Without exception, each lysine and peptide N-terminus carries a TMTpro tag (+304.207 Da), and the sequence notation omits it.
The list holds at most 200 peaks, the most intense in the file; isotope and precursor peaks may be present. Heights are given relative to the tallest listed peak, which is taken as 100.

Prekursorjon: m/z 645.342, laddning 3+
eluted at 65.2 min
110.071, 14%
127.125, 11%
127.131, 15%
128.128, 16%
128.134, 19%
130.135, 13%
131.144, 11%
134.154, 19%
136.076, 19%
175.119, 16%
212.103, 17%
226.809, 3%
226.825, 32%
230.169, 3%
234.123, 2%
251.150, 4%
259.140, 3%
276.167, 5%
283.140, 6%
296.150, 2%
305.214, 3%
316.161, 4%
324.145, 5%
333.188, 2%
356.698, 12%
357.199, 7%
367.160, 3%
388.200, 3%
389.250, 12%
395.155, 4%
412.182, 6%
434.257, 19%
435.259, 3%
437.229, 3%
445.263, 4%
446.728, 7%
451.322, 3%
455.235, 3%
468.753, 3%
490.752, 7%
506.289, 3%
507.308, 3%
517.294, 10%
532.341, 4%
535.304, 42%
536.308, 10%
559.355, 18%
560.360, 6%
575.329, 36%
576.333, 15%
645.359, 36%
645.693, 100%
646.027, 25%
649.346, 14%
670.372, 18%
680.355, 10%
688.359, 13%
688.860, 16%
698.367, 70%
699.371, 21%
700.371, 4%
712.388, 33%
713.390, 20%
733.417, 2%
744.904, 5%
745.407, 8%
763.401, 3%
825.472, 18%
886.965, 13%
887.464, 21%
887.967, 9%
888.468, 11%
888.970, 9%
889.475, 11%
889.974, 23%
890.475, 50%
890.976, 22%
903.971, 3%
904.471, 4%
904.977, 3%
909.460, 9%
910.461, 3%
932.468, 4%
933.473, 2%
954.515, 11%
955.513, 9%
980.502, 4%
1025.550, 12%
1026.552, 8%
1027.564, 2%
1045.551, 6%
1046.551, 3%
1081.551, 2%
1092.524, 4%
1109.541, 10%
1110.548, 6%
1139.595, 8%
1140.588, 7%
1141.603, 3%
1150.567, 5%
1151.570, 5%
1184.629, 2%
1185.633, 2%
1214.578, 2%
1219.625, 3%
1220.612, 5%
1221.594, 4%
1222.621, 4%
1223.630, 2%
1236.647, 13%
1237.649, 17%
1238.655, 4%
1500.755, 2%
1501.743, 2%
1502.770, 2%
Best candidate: ETYPNAEIHWITR
P(correct): 0.99
Bonds covered: 12 of 12 | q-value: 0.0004 | Observed mass: 1933.004 Da
Labelled peaks:
H immonium: 110.07
tag reporter: 127.13
tag reporter: 127.13
tag reporter: 128.13
tag reporter: 128.13
tag reporter: 130.14
tag reporter: 131.14
tag reporter: 134.15
Y immonium: 136.08
y1: 175.12
internal-PN: 212.10
internal-IH: 251.15
y2-NH3: 259.14
y2: 276.17
internal-PNA: 283.14
internal-HW-CO: 296.15
intact tag: 305.21
internal-HW: 324.15
y5++: 356.70
y5++ 13C: 357.20
y3: 389.25
internal-PNAE: 412.18
b1: 434.26
b1 13C: 435.26
internal-IHW: 437.23
y7-H2O++: 468.75
a2: 507.31
b2-H2O: 517.29
b2: 535.30
b2 13C: 536.31
y4: 575.33
y4 13C: 576.33
a3: 670.37
b3: 698.37
b3 13C: 699.37
b3 13C2: 700.37
y5: 712.39
y5 13C: 713.39
y6: 825.47
b5: 909.46
b5 13C: 910.46
y7: 954.52
y7 13C: 955.51
b6: 980.50
y8: 1025.55
y8 13C: 1026.55
y8 13C2: 1027.56
a7: 1081.55
b7-NH3: 1092.52
b7: 1109.54
b7 13C: 1110.55
y9: 1139.60
y9 13C: 1140.59
y10-NH3: 1219.63
b8: 1222.62
b8 13C: 1223.63
y10: 1236.65
y10 13C: 1237.65
y10 13C2: 1238.66
y12: 1500.76

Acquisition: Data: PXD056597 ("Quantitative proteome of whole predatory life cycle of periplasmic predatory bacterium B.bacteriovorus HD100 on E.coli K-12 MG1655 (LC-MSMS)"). The sample material stems from Bdellovibrio bacteriovorus HD100. Cleaved with trypsin. The mass spectrometer used for acquisition was Orbitrap Fusion Lumos.